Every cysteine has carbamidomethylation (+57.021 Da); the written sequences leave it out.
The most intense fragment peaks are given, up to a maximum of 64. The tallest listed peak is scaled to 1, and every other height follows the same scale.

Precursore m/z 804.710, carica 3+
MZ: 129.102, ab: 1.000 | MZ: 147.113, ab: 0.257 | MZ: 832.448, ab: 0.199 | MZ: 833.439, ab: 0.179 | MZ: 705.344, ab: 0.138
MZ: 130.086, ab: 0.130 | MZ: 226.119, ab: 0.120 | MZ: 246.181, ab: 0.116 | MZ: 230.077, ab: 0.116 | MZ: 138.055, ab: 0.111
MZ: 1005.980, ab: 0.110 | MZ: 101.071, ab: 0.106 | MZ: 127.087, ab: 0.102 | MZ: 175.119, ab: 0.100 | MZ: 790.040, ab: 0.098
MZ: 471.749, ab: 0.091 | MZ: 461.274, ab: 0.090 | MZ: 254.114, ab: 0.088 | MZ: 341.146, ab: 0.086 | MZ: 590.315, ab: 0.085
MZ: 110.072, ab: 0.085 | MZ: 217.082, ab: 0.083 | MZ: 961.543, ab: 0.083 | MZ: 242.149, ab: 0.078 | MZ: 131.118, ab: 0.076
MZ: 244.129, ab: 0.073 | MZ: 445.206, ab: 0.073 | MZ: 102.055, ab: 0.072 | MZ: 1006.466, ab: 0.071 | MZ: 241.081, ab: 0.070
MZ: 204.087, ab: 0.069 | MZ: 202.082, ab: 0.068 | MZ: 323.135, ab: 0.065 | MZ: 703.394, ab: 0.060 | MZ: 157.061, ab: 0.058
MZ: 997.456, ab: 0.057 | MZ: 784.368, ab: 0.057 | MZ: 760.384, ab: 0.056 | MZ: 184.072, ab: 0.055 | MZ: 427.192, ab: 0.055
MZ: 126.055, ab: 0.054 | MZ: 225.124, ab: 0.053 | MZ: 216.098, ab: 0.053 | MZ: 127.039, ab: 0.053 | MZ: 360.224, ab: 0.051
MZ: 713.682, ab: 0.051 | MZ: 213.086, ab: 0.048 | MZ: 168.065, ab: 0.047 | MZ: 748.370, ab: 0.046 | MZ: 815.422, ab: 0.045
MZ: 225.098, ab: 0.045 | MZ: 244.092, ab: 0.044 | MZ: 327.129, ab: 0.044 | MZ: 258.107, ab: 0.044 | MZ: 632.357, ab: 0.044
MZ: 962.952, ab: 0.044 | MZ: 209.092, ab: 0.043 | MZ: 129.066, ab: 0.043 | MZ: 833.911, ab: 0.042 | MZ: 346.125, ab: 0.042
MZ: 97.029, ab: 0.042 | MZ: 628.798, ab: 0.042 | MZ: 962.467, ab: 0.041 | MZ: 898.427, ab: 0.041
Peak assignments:
m/z 147.113: y1
m/z 246.181: y2
m/z 360.224: y3
m/z 461.274: y4
m/z 590.315: y5
m/z 705.344: y6
m/z 833.439: y7
m/z 961.543: y8
m/z 962.467: y17²⁺
m/z 1005.980: y18²⁺
m/z 129.102: y1-H2O
m/z 130.086: y1-NH3
m/z 815.422: y7-H2O
m/z 760.384: y14-NH3²⁺
m/z 997.456: y18-NH3²⁺
m/z 346.125: SEE internal
m/z 101.071: Q immonium
m/z 102.055: E immonium
Likeliest peptide: (+43.01)-NDKSEEEQSSSSVKKDETNVK with an M+1 precursor
Probability correct: 80%

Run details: Sampled organism(s): Homo sapiens. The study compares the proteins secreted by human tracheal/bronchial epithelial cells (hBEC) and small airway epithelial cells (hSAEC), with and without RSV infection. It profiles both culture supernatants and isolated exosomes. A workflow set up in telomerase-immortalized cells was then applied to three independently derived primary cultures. Digestion was done with trypsin. MS2 fragmentation method: HCD.